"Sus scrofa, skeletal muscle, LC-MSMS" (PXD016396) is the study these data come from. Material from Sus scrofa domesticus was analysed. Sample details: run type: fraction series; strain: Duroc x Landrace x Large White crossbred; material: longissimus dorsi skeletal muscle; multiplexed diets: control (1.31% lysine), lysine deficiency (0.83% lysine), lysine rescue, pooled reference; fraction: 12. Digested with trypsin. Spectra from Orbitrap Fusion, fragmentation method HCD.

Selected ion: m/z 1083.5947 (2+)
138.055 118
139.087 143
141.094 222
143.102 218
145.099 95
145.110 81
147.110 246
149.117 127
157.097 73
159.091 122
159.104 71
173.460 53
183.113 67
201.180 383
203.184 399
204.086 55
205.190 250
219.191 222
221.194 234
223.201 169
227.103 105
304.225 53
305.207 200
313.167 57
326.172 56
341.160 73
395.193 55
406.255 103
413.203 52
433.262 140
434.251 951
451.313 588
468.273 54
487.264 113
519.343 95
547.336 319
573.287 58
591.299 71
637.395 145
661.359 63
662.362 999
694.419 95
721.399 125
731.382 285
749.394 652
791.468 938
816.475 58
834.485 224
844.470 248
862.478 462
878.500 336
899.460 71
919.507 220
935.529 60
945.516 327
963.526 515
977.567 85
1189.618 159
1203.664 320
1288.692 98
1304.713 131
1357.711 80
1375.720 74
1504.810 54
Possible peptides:
#1 [+304.2054]-ELDSITPEVSPGWK[+304.2054]: 99%
Explained intensity: 66%
Bond coverage: 12 of 13
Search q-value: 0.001
Labelled peaks:
451.313: y1
637.395: y2
694.419: y3
791.468: y4
878.500: y5
977.567: y6
1203.664: y8
1304.713: y9
434.251: b1
547.336: b2
662.362: b3
749.394: b4
862.478: b5
963.526: b6
1189.618: b8
1288.692: b9
1375.720: b10
731.382: b4-H2O
844.470: b5-H2O
945.516: b6-H2O
1357.711: b10-H2O
406.255: a1
519.343: a2
721.399: a4
834.485: a5
935.529: a6
227.103: int(PE)
326.172: int(PEV)
341.160: int(PGW)
413.203: int(PEVS)
159.091: W immonium